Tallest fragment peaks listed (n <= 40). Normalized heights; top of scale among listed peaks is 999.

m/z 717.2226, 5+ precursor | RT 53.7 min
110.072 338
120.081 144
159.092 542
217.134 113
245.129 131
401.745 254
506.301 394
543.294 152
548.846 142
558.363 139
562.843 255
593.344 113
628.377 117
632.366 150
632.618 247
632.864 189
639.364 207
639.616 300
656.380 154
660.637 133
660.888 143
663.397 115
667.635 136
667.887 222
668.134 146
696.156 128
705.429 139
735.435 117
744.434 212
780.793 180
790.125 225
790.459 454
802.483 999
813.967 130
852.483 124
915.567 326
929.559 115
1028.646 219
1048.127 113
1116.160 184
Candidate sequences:
1) LVRMKVFHLSLSQSVVLRHHWILPFVQALK, 0.90
Chemical formula: C170H273N47O36S; From protein: U6 snRNA phosphodiesterase 1 (USB1, Q9BQ65); Precursor neutral mass: 3581.077 Da; Order taken from the database: L1-H8, S10-S14, V15-H19, V26-K30
Fragment matches: 802.483 [y7], 159.092 [immonium W], 790.459 [b20+++ iso1], 506.301 [b8++], 110.072 [immonium H], 915.567 [y8], 562.843 [b9++], 401.745 [y7++], 790.125 [b20+++], 667.887 [y11-NH3++], 1028.646 [y9], 744.434 [b19+++], 1116.160 [b19++], 656.380 [PFVQAL internal], 543.294 [PFVQA internal], 120.081 [immonium F], 705.429 [y6], 558.363 [y5], 245.129 [PF internal], 813.967 [b14++], 217.134 [PF-CO internal]

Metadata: The sample analysed here came from Homo sapiens. The peptides result from digestion with trypsin. Frag. method: HCD.